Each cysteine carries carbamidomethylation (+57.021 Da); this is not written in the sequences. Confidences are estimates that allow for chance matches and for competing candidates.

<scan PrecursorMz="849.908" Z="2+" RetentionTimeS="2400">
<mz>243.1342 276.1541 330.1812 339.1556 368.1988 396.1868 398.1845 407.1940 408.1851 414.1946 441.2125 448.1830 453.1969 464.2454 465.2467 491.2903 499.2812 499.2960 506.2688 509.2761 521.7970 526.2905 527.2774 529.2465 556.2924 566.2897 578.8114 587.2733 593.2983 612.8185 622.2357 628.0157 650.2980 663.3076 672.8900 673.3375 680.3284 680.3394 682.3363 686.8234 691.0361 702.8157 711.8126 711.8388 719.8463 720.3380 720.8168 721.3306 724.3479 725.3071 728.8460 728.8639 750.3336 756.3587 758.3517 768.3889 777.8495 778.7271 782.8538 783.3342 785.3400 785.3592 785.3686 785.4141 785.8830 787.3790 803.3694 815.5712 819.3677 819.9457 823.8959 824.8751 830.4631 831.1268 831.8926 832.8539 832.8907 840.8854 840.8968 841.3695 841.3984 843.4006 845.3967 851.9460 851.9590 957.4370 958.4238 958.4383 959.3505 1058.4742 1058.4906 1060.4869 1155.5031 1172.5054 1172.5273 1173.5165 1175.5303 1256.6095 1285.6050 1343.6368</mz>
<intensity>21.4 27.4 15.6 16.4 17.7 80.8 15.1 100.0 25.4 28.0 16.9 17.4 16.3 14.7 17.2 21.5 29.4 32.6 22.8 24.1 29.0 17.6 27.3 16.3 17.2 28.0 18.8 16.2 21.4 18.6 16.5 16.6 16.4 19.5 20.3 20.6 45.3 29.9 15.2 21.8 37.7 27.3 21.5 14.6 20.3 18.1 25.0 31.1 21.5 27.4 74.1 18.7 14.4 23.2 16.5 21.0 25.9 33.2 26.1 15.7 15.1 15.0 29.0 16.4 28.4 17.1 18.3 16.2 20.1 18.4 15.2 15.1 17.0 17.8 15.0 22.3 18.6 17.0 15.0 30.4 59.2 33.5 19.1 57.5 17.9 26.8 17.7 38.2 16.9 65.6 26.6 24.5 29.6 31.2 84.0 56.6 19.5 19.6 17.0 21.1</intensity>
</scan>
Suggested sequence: ELNGLNTNYSSVMEK
Confidence: 99%
Runners-up: none close
Theoretical neutral mass: 1697.7931 Da
Matched intensity: 35%
Cleavages seen: 12 of 14
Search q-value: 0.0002
From protein: Chromosome partition protein Smc (NEF87_003143, A0ABY6HTL7)
Residues: 41-55
Species: Candidatus Lokiarchaeum
Assigned peaks: 407.1940 [y3], 1172.5273 [y10], 396.1868 [b4-18], 728.8460 [y13(2+)], 1058.4742 [y9], 841.3984 [precursor-17(2+)], 680.3284 [y6], 843.4006 [y7], 1155.5031 [y10-17], 785.3686 [y14(2+)], 414.1946 [b4], 276.1541 [y2], 527.2774 [b5], 957.4370 [y8], 509.2761 [b5-18], 506.2688 [y4], 243.1342 [b2], 593.2983 [y5], 719.8463 [y13-18(2+)], 663.3076 [y6-17], 1175.5303 [b11-18], 720.3380 [y13-17(2+)], 1285.6050 [y11], 840.8968 [precursor-18(2+)]

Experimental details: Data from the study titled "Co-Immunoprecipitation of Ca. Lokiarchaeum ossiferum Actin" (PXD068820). The biological source of the sample is Candidatus Lokiarchaeum ossiferum. The study asks which proteins interact with the archaeal actin homologue (Lokiactin) in the Asgard archaeon Candidatus Lokiarchaeum ossiferum, as part of work on actin-dependent protrusion dynamics and crawling motility. Formaldehyde-crosslinked enrichment cultures were lysed, and Lokiactin complexes were immunoprecipitated with an anti-Lokiactin antibody, with IgG beads as the negative control, in replicate pull-downs. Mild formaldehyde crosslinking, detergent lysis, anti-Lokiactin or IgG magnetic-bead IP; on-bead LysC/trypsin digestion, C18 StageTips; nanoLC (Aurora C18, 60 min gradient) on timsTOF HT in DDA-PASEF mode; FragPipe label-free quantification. The sample: material: formaldehyde-crosslinked cell lysate; treatment: IgG beads (control); extract: immunoprecipitation, on-bead digest. The peptides come from proteins digested with trypsin. Spectra from timsTOF HT.